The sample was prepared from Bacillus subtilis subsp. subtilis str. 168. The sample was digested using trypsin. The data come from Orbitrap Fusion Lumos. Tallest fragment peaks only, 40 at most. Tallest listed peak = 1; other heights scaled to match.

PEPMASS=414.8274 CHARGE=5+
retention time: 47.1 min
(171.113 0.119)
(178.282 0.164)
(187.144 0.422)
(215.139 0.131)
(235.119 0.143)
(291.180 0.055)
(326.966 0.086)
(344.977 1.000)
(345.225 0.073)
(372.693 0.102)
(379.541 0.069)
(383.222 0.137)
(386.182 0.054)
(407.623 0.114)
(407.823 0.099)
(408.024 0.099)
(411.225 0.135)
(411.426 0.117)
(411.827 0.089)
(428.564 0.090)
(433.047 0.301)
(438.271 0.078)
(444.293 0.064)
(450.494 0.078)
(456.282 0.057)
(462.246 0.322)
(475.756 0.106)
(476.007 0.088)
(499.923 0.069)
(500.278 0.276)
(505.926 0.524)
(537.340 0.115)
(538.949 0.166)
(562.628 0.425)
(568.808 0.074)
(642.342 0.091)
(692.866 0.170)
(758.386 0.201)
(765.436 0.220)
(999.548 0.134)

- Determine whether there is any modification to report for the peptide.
  Negative.

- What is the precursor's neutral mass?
  Multiplying (m/z − 1.00728) by 5 gives a neutral mass of 2069.101 Da.

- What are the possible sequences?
  GLTLAVMTFHPHPSHVLGR (99%)

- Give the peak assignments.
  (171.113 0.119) b2
(178.282 0.164) unassigned
(187.144 0.422) internal-LT-CO
(215.139 0.131) internal-LT
(235.119 0.143) internal-HP
(291.180 0.055) y5^2+
(326.966 0.086) unassigned
(344.977 1.000) unassigned
(345.225 0.073) y3
(372.693 0.102) unassigned
(379.541 0.069) y10^3+
(383.222 0.137) y7^2+
(386.182 0.054) internal-TFH
(407.623 0.114) unassigned
(407.823 0.099) unassigned
(408.024 0.099) unassigned
(411.225 0.135) parent-H2O^5+
(411.426 0.117) parent-NH3^5+
(411.827 0.089) unassigned
(428.564 0.090) y11^3+
(433.047 0.301) unassigned
(438.271 0.078) b5-H2O
(444.293 0.064) y4
(450.494 0.078) unassigned
(456.282 0.057) b5
(462.246 0.322) y12^3+
(475.756 0.106) unassigned
(476.007 0.088) unassigned
(499.923 0.069) unassigned
(500.278 0.276) y9^2+
(505.926 0.524) y13^3+
(537.340 0.115) b6-H2O
(538.949 0.166) y14^3+
(562.628 0.425) y15^3+
(568.808 0.074) y10^2+
(642.342 0.091) y11^2+
(692.866 0.170) y12^2+
(758.386 0.201) y13^2+
(765.436 0.220) y7
(999.548 0.134) y9

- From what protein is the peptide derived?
  Bifunctional riboflavin kinase/FMN adenylyltransferase (ribC, P54575), residues 49 to 67.